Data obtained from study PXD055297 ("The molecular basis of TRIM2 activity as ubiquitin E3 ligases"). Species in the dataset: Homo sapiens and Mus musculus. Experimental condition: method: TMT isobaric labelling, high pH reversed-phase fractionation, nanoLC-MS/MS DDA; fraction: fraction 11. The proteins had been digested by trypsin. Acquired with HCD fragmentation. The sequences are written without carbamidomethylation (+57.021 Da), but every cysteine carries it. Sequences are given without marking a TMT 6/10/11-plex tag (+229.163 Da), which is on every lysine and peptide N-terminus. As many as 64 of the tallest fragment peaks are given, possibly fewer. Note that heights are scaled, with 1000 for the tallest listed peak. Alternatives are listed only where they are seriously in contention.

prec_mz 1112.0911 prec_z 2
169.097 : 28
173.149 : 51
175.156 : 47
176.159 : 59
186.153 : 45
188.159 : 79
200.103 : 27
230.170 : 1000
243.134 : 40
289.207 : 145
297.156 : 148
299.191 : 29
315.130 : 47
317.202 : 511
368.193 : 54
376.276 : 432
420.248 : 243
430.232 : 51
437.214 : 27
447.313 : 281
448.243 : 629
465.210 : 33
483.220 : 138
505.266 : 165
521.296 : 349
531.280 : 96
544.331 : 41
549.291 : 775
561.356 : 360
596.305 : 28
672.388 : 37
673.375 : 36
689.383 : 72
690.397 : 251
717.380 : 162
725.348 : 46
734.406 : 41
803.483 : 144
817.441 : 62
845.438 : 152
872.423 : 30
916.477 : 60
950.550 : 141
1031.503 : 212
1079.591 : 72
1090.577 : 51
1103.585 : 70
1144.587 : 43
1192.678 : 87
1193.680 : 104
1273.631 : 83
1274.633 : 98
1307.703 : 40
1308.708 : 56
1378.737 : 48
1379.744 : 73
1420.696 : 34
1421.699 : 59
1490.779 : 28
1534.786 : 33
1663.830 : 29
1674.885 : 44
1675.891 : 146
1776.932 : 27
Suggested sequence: SMTPAQADLEFLENAK
Probability: 99%
Modified residues: only the fixed ones; Formula: C92[13C]8H161N21[15N]2O31S; Precursor error: +0.8 ppm; Matched intensity: 88%; Bonds covered: 14 of 15; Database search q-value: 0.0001; Order not shown by the fragments: P4-A5
Labelled peaks: 376.276 = y(1); 447.313 = y(2); 561.356 = y(3); 690.397 = y(4); 803.483 = y(5); 950.550 = y(6); 1079.591 = y(7); 1192.678 = y(8); 1307.703 = y(9); 1378.737 = y(10); 1674.885 = y(13); 317.202 = b(1); 448.243 = b(2); 549.291 = b(3); 717.380 = b(5); 845.438 = b(6); 916.477 = b(7); 1031.503 = b(8); 1144.587 = b(9); 1273.631 = b(10); 1420.696 = b(11); 544.331 = y(3)-NH3; 672.388 = y(4)-H2O; 673.375 = y(4)-NH3; 430.232 = b(2)-H2O; 531.280 = b(3)-H2O; 289.207 = a(1); 420.248 = a(2); 521.296 = a(3); 689.383 = a(5); 817.441 = a(6); 1103.585 = prec-NH3++; 169.097 = int(PA); 200.103 = int(AQ); 243.134 = int(LE); 297.156 = int(PAQ); 315.130 = int(QAD); 368.193 = int(PAQA); 483.220 = int(PAQAD); 596.305 = int(PAQADL); 230.170 = whole tag; 1193.680 = y(8) iso1; 1274.633 = b(10) iso1; 1308.708 = y(9) iso1; 1379.744 = y(10) iso1